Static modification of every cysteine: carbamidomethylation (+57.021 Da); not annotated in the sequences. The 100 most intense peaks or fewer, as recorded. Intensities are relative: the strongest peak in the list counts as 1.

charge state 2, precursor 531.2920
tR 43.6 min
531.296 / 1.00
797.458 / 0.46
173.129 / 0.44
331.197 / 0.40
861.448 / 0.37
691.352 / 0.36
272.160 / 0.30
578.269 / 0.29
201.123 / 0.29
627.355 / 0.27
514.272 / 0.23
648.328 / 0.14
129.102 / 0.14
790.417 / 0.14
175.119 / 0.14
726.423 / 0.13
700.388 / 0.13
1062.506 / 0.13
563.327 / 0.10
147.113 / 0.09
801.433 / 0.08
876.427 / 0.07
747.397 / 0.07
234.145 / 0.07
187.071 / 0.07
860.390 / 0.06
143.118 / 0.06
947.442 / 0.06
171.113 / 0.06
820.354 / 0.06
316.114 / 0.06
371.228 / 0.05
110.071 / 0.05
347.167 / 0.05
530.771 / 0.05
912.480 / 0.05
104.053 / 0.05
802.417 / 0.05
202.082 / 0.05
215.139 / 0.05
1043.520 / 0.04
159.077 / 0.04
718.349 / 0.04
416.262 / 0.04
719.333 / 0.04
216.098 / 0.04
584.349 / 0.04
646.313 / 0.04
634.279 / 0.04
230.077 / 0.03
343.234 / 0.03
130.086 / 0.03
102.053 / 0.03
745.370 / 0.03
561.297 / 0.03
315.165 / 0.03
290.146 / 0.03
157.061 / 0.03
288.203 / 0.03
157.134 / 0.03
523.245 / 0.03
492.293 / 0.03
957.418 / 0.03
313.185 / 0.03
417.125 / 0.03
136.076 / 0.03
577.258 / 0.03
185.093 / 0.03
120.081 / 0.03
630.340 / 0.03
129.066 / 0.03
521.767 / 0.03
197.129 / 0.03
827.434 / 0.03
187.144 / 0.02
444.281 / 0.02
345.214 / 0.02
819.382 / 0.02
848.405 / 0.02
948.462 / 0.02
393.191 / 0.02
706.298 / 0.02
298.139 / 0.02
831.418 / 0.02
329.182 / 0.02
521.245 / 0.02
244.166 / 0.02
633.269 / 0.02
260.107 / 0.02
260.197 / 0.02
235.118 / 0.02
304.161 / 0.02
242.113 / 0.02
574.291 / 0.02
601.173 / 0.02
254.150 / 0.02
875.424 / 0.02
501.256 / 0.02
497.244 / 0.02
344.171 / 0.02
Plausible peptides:
1. TVAVIGQM(+15.99)AR [0.99]
Theoretical neutral mass: 1060.5699 Da
Matched intensity: 44%
Protein match: Condensin complex subunit 1 C-terminal domain-containing protein (g.12729, A0A1B6ESR5)
Observed mass: 1060.569 Da
Interpreted peaks:
| m/z | ion |
|---|---|
| 797.458 | y8-CH4SO+ |
| 173.129 | a2+ |
| 861.448 | y8+ |
| 691.352 | y6+ |
| 272.160 | b3+ |
| 578.269 | y5+ |
| 201.123 | b2+ |
| 627.355 | y6-CH4SO+ |
| 514.272 | y5-CH4SO+ |
| 790.417 | y7+ |
| 175.119 | y1+ |
| 726.423 | y7-CH4SO+ |
| 371.228 | b4+ |
| 104.053 | M immonium |
| 343.234 | a4+ |
| 393.191 | y3+ |
| 521.245 | y4+ |
| 244.166 | a3+ |
| 254.150 | b3-H2O+ |
Likely interfering peptide: DAEVSSAVER, charge 2, m/z 531.76; its peaks: b2+ 187.071, y2+ 304.161, b3+ 316.114, y5+ 561.297, y6+ 648.328, y7+ 747.397

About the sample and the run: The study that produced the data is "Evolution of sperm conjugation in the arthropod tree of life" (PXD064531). Experimental condition: organism: Cuerna striata; material: spermatostyles (pooled from several males); extract: SDS-PAGE gel slice, in-gel tryptic digest; fraction: gel slice 2. Proteolysis: trypsin. Which instrument? Orbitrap Fusion Lumos.